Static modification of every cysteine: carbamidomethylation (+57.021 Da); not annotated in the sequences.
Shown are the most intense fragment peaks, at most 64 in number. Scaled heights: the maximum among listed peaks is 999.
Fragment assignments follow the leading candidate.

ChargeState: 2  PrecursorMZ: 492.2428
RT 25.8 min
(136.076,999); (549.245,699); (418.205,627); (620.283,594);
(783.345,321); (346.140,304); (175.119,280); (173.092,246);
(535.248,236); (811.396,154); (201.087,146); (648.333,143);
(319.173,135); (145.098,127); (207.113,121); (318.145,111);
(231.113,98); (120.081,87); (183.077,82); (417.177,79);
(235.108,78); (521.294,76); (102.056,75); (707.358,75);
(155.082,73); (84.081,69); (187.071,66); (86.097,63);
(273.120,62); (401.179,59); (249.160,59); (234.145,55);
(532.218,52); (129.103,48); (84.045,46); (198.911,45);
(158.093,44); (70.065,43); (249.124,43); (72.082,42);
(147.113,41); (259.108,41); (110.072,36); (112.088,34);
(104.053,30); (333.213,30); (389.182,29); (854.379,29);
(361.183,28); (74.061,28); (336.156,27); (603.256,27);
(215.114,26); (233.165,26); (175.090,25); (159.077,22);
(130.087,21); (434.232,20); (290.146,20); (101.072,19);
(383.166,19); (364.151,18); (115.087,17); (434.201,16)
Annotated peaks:
a1+ 74.061
L/I immonium 86.097
R-NH3 immonium 112.088
Y immonium 136.076
a2+ 145.098
b2-H2O+ 155.082
y1-NH3+ 158.093
b2+ 173.092
y1+ 175.119
y2-NH3+ 215.114
b3-H2O+ 318.145
y3+ 319.173
b3+ 336.156
y4-NH3+ 417.177
y4+ 434.201
y5+ 535.248
y6+ 648.333
y7+ 811.396
Proposed peptides:
1. TAYITDSGR (confident)
Modified residues: none; Theoretical neutral mass: 982.4720 Da; Precursor error: -0.9 ppm; Intensity explained: 38%; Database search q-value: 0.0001; Source protein: Putative metallophosphoesterase (FUT82_06860, A0A0B7H2E2); Protein positions: 194-202; Observed mass: 982.471 Da
Apparently also in the isolation window: EAYAMGADR, charge 2, m/z 492.22; its peaks: b2+ 201.087, y2+ 290.146, y3+ 361.183, b3+ 364.151, y4+ 418.205, y5+ 549.245, y6+ 620.283, y7+ 783.345, y8+ 854.379

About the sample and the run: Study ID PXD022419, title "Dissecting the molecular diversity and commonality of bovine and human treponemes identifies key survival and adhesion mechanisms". The peptides come from proteins digested with trypsin. MS/MS acquired on Q Exactive.